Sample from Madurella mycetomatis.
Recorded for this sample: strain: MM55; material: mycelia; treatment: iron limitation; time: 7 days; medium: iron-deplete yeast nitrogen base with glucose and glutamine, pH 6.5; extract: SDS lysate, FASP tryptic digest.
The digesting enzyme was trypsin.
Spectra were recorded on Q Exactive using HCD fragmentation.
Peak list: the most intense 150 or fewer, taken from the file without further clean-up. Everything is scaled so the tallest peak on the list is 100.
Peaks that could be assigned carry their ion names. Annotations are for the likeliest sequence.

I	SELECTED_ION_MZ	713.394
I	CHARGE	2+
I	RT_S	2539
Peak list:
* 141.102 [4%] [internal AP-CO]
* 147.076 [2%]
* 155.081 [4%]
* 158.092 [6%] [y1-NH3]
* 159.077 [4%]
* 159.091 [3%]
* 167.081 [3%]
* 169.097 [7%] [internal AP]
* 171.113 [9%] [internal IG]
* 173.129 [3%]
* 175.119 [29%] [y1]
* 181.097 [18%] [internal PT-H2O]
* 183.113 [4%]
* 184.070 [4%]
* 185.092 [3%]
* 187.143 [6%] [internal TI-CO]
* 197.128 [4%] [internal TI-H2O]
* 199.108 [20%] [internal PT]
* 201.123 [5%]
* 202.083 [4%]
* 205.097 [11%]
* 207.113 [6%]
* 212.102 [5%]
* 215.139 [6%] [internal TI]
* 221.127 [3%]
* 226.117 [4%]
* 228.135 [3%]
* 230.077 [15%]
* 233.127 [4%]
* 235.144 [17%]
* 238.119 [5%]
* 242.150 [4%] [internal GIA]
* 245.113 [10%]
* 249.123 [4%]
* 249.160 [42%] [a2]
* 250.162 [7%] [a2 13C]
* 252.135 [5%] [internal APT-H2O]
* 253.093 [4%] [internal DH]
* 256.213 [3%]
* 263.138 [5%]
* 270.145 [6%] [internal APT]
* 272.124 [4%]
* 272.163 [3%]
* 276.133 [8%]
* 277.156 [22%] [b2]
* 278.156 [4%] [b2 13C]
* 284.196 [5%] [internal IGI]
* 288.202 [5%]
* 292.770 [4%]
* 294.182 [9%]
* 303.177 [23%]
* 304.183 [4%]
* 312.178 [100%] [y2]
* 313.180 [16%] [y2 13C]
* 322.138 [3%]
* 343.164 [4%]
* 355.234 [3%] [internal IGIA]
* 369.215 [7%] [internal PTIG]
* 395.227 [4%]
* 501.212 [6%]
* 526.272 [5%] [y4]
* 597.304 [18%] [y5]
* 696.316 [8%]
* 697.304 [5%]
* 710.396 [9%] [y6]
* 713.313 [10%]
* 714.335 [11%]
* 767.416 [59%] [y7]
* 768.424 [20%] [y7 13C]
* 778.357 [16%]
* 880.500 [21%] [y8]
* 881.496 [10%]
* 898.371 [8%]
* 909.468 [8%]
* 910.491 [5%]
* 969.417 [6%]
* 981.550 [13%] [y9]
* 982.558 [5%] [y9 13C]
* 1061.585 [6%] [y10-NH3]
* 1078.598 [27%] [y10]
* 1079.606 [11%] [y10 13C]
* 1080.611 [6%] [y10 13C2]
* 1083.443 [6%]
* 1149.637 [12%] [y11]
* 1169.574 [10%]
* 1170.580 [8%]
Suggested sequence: LYAPTIGIAVDHR 99%
Modifications: none | Elemental formula: C65H104N18O18 | Calculated mass: 1424.7776 Da | Cleavages seen: 10 of 12 | Precursor neutral mass: 1424.773 Da | Stretches of unproven order: L1-Y2, V10-D11